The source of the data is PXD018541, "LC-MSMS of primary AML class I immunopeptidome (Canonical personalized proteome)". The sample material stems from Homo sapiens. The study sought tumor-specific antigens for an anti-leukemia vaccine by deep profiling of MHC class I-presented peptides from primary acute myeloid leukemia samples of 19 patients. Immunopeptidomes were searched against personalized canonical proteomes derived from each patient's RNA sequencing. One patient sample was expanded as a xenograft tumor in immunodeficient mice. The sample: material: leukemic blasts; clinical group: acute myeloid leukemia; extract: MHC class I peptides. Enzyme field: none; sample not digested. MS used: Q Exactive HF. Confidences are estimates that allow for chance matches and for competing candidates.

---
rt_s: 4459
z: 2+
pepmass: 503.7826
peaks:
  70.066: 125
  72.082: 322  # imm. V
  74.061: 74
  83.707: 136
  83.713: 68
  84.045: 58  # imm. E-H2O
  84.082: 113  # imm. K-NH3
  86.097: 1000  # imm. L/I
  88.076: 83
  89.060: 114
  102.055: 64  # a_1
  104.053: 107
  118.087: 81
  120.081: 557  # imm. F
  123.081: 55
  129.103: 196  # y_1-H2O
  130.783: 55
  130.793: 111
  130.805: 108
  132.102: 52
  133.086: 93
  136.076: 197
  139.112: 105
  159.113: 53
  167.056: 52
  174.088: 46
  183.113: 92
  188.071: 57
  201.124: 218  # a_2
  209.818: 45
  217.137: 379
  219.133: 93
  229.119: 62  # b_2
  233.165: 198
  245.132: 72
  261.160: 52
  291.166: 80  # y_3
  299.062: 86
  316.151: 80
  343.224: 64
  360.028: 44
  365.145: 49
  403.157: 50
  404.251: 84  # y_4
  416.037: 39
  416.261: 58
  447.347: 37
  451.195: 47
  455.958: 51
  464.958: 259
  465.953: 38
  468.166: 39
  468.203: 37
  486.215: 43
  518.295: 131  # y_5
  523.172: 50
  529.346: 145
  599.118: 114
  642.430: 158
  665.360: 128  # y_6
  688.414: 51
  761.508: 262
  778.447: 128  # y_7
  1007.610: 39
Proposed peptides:
#1 EVLFNLGSK, 99%
Calculated mass: 1005.5495 Da
Bond coverage: 5 of 8
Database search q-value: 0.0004
Source protein: GPI ethanolamine phosphate transferase 2, catalytic subunit (PIGG, Q5H8A4)
Location: 399-407
Observed mass: 1005.551 Da